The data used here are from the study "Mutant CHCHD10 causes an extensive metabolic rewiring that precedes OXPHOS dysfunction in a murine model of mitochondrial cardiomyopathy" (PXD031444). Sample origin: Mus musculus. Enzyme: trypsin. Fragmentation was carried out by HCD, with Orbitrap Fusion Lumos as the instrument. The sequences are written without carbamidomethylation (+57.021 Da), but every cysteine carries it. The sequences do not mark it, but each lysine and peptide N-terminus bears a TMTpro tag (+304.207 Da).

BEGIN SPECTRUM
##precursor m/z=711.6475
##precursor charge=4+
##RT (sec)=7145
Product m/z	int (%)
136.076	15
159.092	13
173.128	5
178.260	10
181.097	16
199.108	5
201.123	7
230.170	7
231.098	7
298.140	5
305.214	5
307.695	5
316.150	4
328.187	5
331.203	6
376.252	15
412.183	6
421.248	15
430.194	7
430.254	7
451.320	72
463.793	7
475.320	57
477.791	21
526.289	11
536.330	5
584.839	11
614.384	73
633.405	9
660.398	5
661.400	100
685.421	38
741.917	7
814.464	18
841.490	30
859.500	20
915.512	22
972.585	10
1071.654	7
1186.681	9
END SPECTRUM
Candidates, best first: {"AVWPTLVDINSLDSLTEAYK": 0.99}
Error: -0.2 ppm; Intensity explained: 85%; Cleavages seen: 12 of 19; Neutral mass: 2842.561 Da; Specificity: one end was not made by the enzyme; Stretches of unproven order: P4-T5, I9-L15
Identified fragments:
136.076  Y immonium
159.092  W immonium
173.128  internal-SL-28
181.097  internal-PT-18
199.108  internal-PT
201.123  internal-SL
231.098  internal-TE
298.140  internal-SLD-18
305.214  tag ion
307.695  y2^2
316.150  internal-SLD
328.187  internal-LVD
376.252  b1
430.194  internal-DINS
451.320  y1
475.320  b2
526.289  internal-PTLVD
614.384  y2
633.405  a3
661.400  b3
685.421  y3
814.464  y4
841.490  b5-18
859.500  b5
915.512  y5
972.585  b6
1071.654  b7
1186.681  b8